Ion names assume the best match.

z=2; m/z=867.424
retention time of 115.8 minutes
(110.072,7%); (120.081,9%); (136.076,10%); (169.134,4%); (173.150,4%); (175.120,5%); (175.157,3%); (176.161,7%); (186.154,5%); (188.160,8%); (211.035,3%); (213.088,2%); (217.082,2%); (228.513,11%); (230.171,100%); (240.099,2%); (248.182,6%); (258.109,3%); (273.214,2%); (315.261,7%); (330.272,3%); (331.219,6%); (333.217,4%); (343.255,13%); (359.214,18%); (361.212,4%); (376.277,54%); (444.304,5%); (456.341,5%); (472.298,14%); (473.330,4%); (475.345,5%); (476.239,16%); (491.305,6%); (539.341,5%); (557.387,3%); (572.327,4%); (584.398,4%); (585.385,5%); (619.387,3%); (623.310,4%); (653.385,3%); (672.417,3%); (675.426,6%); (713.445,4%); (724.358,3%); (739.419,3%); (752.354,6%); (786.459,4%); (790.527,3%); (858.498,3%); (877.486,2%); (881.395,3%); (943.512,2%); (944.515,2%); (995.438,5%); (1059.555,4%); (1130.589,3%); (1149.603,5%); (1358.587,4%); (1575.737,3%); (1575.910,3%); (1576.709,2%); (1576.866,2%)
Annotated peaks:
mz,ion
376.277,y1+
491.305,y2+
739.419,y4+
361.212,b1+
476.239,b2+
623.310,b3+
752.354,b4+
881.395,b5+
995.438,b6+
1358.587,b9+
333.217,a1+
724.358,a4+
120.081,immonium F
230.171,tag ion
Call: (tmt)-MDFEENTFDK(tmt) [99%]
Modified residues: a TMT 6/10/11-plex tag on the N-terminus and a TMT 6/10/11-plex tag on K10
Elemental formula: C71[13C]8H118N14[15N]2O25S
Calculated monoisotopic mass: 1732.8384 Da
Matched intensity: 48%
Source protein: Sterol 24-C-methyltransferase ERG6 (ERG6, P25087)
Residues: 181-190
Stretches of unproven order: T7-F8

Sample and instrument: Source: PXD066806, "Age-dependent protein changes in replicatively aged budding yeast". The biological source of the sample is Saccharomyces cerevisiae. Conditions of this sample: strain: BY4743 (diploid); material: isolated nuclei. Proteins were cut into peptides with trypsin. Mass spectrometer: Q Exactive.